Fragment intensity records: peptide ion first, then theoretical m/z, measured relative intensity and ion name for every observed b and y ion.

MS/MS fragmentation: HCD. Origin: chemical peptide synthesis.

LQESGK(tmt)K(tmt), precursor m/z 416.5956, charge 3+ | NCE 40
242.1499  1899 (b(2)+)
367.2704  1500 (y(2)++)
376.2757  5898 (y(1)+)
395.7812  3799 (y(3)++)
439.2972  9600 (y(4)++)
503.8185  10000 (y(5)++)
567.8478  1500 (y(6)++)

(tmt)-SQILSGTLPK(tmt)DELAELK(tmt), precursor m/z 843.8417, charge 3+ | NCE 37
317.2022  2986 (b(1)+)
376.2757  4546 (y(1)+)
445.2608  6362 (b(2)+)
489.3598  3896 (y(2)+)
558.3448  6104 (b(3)+)
618.4024  2078 (y(3)+)
671.4290  4285 (b(4)+)
689.4395  2986 (y(4)+)
702.4291  260 (y(8)++)
742.4661  1688 (b(10)++)
750.9555  10000 (y(9)++)
758.4610  2208 (b(5)+)
799.9796  4805 (b(11)++)
802.5236  2078 (y(5)+)
807.4976  1428 (y(10)++)
815.4824  1428 (b(6)+)
858.0214  649 (y(11)++)
864.5009  2727 (b(12)++)
886.5321  1688 (y(12)++)
916.5301  3896 (b(7)+)
921.0428  1818 (b(13)++)
930.0482  2986 (y(13)++)
931.5662  2856 (y(6)+)
956.5614  1688 (b(14)++)
986.5901  2856 (y(14)++)
1021.0827  2467 (b(15)++)
1029.6141  2727 (b(8)+)
1043.1322  1169 (y(15)++)
1046.5931  1559 (y(7)+)
1077.6248  909 (b(16)++)
1107.1615  649 (y(16)++)
1403.8510  260 (y(8)+)
1500.9038  1818 (y(9)+)
1598.9518  130 (b(11)+)
1772.0570  260 (y(12)+)
1859.0890  260 (y(13)+)

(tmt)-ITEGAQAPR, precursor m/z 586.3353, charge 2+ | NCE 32
175.1190  1801 (y(1)+)
272.1717  1600 (y(2)+)
343.2088  700 (y(3)+)
343.2543  3301 (b(1)+)
444.3019  800 (b(2)+)
471.2674  100 (y(4)+)
542.3045  400 (y(5)+)
573.3445  2200 (b(3)+)
599.3260  3899 (y(6)+)
630.3660  2100 (b(4)+)
701.4031  3301 (b(5)+)
728.3686  1200 (y(7)+)
829.4163  10000 (y(8)+)
900.4988  4700 (b(7)+)

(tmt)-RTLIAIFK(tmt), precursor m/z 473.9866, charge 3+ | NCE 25
193.6393  200 (b(1)++)
244.1631  600 (b(2)++)
262.1757  1200 (y(2)++)
300.7052  800 (b(3)++)
318.7177  600 (y(3)++)
357.2472  1801 (b(4)++)
376.2757  3201 (y(1)+)
392.7657  4500 (b(5)++)
449.3078  6001 (b(6)++)
522.8420  2000 (b(7)++)
523.3442  10000 (y(2)+)
600.4031  200 (b(3)+)
636.4282  2400 (y(3)+)
707.4653  2100 (y(4)+)
713.4871  600 (b(4)+)
784.5242  1600 (b(5)+)
820.5494  400 (y(5)+)
897.6083  900 (b(6)+)
933.6335  500 (y(6)+)

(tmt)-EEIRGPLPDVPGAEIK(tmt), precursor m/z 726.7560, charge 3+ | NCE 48
359.2128  4900 (b(1)+)
376.2757  10000 (y(1)+)
379.2239  1700 (b(4)++)
407.7346  500 (b(5)++)
456.2610  700 (b(6)++)
488.2554  9702 (b(2)+)
489.3598  3999 (y(2)+)
512.8030  700 (b(7)++)
561.3295  400 (b(8)++)
601.3395  2600 (b(3)+)
618.8429  5498 (b(9)++)
668.3771  300 (b(10)++)
689.4395  900 (y(4)+)
745.4142  400 (b(12)++)
746.4610  1801 (y(5)+)
757.4406  700 (b(4)+)
780.9328  200 (b(13)++)
814.4620  300 (b(5)+)
843.5137  1600 (y(6)+)
942.5822  100 (y(7)+)
1024.5989  200 (b(7)+)
1236.6786  1500 (b(9)+)

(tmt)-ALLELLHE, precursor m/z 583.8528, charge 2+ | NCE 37
285.1194  8701 (y(2)+)
301.2073  1000 (b(1)+)
398.2034  700 (y(3)+)
414.2914  1801 (b(2)+)
510.3262  400 (b(7)++)
511.2875  200 (y(4)+)
527.3754  2000 (b(3)+)
656.4180  10000 (b(4)+)
769.5021  9102 (b(5)+)
882.5862  3601 (b(6)+)